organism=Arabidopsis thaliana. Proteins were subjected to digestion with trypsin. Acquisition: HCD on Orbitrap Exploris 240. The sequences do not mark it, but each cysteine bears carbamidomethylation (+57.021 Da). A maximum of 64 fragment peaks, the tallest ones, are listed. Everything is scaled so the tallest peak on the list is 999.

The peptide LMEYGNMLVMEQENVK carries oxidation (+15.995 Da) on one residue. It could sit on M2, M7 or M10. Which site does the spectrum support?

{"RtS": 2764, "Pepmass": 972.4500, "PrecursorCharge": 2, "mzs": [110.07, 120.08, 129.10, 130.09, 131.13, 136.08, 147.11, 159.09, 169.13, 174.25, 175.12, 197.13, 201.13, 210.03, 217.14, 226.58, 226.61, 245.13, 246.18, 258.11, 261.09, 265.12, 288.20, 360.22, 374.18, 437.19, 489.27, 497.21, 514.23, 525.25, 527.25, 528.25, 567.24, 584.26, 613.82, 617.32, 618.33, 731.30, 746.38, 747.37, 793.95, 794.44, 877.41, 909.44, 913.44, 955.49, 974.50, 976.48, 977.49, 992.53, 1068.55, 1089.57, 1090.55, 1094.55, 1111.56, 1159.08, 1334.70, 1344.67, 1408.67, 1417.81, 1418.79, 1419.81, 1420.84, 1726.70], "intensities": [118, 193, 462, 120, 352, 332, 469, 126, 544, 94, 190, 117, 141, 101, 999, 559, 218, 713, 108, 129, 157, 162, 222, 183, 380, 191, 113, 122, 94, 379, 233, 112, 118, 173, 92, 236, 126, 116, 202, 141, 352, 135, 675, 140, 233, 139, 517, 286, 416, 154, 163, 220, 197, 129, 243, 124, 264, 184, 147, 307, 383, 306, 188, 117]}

M7 is the site: LMEYGNM(+15.99)LVMEQENVK. Ion evidence (y7 at 877.41, y8 at 976.48 and y9 at 1089.57) fits M7, not M10. The ions b2 at 245.13 and b3 at 374.18 fit M7 and not M2.

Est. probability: 99%
Fragment ions:
129.10	y1-18
130.09	y1-17
136.08	immonium Y
147.11	y1
217.14	a2
245.13	b2
246.18	y2
360.22	y3
374.18	b3
489.27	y4
746.38	y6
877.41	y7
976.48	y8
1089.57	y9